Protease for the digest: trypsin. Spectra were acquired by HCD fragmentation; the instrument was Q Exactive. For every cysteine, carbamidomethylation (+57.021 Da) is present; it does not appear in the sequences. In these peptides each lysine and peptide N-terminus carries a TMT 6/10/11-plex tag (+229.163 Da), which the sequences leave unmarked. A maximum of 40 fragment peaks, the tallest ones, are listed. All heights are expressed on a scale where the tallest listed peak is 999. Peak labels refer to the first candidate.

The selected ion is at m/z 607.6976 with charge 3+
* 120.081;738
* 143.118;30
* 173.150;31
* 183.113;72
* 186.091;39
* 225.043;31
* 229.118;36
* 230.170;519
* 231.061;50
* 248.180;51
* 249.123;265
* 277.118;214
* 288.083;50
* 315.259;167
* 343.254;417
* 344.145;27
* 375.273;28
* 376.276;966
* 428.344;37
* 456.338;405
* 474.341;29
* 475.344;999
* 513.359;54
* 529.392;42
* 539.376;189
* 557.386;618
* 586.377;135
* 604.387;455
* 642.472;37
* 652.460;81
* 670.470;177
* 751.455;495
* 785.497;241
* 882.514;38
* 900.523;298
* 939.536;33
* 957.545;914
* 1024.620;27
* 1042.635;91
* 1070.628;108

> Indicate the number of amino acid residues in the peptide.
It has 12 residues.

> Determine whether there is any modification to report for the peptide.
No.

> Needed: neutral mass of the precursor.
The expression (m/z − 1.00728) × 3 evaluates to 1820.071 Da.

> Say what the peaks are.
120.08 (imm. F) | 229.12 (internal ID) | 230.17 (whole tag) | 231.06 (internal DD) | 249.12 (internal FE-CO) | 277.12 (internal FE) | 288.08 (internal DDG) | 315.26 (a1) | 343.25 (b1) | 344.15 (internal IDD) | 376.28 (y1) | 428.34 (a2) | 456.34 (b2) | 475.34 (y2) | 529.39 (a3) | 539.38 (b3-H2O) | 557.39 (b3) | 586.38 (y3-H2O) | 604.39 (y3) | 642.47 (a4) | 652.46 (b4-H2O) | 670.47 (b4) | 751.46 (y4) | 785.50 (b5) | 882.51 (b6-H2O) | 900.52 (b6) | 939.54 (b7-H2O) | 957.55 (b7) | 1042.64 (a8) | 1070.63 (b8)

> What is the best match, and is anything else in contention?
ILTIDDGIFEVK (confidence 0.99)

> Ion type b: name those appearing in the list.
b1, b2, b3, b4, b5, b6, b7 and b8.